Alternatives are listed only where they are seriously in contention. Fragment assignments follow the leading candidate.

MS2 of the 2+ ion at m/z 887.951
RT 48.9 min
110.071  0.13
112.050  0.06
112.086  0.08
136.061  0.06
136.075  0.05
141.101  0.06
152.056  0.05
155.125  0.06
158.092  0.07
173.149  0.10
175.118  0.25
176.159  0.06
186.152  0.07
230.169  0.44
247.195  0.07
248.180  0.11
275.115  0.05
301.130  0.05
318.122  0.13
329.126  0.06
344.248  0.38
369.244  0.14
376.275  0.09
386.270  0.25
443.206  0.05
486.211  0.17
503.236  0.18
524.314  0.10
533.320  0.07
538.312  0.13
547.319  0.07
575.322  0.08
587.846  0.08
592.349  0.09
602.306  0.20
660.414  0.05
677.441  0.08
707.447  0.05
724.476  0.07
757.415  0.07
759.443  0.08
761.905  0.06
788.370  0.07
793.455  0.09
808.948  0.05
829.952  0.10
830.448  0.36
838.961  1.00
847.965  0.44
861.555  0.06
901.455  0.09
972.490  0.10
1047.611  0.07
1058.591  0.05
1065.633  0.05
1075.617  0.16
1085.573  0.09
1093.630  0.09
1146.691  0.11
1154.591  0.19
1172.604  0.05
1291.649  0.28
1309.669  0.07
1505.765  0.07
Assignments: y1 at 175.118 | y4 at 503.236 | y5 at 602.306 | y7 at 788.370 | y8 at 901.455 | y9 at 972.490 | y10 at 1085.573 | b1 at 386.270 | y1-NH3 at 158.092 | y2-NH3 at 318.122 | y4-NH3 at 486.211 | y11-H3PO4 at 1154.591 | y12-H3PO4 at 1291.649 | b3-H3PO4 at 592.349 | b8-H3PO4 at 1075.617 | b8-H3PO4++ at 538.312 | b9-H3PO4++ at 587.846 | p-H3PO4++ at 838.961 | internal PAC(cam) at 329.126 | imm H at 110.071 | imm R-NH3 at 112.086 | cleaved tag at 230.169
Top candidate: (tmt)-RHS(ph)IAIGEVPAC(cam)R [confident, 99%]
Share of listed intensity explained: 52%; Bonds covered: 8 of 12; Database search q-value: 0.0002

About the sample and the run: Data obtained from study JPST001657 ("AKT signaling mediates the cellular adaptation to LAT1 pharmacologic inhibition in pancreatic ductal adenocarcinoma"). Sample: Homo sapiens. The protease here was trypsin. MS/MS acquired on Q Exactive.